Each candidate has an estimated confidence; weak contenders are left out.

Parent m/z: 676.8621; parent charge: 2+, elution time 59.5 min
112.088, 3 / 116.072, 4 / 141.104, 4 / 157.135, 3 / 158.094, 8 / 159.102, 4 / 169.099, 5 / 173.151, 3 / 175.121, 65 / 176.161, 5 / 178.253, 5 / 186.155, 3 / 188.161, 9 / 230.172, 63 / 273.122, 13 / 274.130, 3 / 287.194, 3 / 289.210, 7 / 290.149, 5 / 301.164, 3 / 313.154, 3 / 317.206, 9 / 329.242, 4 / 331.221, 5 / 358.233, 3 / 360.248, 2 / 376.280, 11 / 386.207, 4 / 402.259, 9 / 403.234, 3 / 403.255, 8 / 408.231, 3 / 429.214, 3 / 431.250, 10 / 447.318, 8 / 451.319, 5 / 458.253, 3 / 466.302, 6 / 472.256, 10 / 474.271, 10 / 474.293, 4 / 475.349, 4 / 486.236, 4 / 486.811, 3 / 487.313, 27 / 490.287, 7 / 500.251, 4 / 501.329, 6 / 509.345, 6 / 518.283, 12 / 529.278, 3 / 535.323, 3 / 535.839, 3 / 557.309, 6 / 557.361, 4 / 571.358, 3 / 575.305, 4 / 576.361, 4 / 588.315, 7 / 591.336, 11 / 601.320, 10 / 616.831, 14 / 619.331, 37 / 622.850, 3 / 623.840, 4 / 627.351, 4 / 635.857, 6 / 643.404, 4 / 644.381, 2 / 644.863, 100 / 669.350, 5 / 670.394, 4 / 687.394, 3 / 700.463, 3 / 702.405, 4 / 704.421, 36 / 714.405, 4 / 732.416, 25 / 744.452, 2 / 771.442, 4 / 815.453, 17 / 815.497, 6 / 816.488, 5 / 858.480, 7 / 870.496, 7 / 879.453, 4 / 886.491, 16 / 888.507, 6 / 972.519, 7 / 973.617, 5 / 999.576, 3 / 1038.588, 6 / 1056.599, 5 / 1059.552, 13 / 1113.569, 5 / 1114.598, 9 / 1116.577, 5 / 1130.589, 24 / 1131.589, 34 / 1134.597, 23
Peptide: (+229.16)-SNSTIM(+15.99)AIDR, secure
Theoretical neutral mass: 1351.6969 Da; Error: +9.4 ppm; Matched intensity: 56%; Bonds covered: 9 of 9; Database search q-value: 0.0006; Protein: Replication-associated recombination protein A (Dhaf_3583, B8FQR3); Location: 346-355; Species: Desulfitobacterium hafniense
Fragment ions: {"644.863": "prec-CH4SO^2", "175.121": "y1", "230.172": "cleaved tag", "619.331": "b4", "704.421": "a5", "732.416": "b5", "815.453": "b6-CH4SO", "886.491": "b7-CH4SO", "273.122": "y2-NH3", "518.283": "b3", "591.336": "a4", "601.320": "b4-H2O", "474.271": "y4", "431.250": "b2", "1114.598": "b9-CH4SO", "317.206": "b1", "403.255": "a2", "158.094": "y1-NH3", "972.519": "y9-CH4SO", "289.210": "a1", "490.287": "a3", "858.480": "y8-CH4SO", "557.309": "y5-CH4SO", "290.149": "y2", "771.442": "y7-CH4SO", "386.207": "y3-NH3", "670.394": "y6-CH4SO", "879.453": "b6", "714.405": "b5-H2O", "403.234": "y3", "999.576": "b8-CH4SO", "112.088": "imm(R-NH3)"}

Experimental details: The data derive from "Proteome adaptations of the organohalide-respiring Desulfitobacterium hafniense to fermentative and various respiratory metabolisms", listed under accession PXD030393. The biological source of the sample is Desulfitobacterium hafniense DCB-2. The enzyme used for digestion was trypsin. Fragmentation by HCD; spectra measured on Orbitrap Fusion Lumos.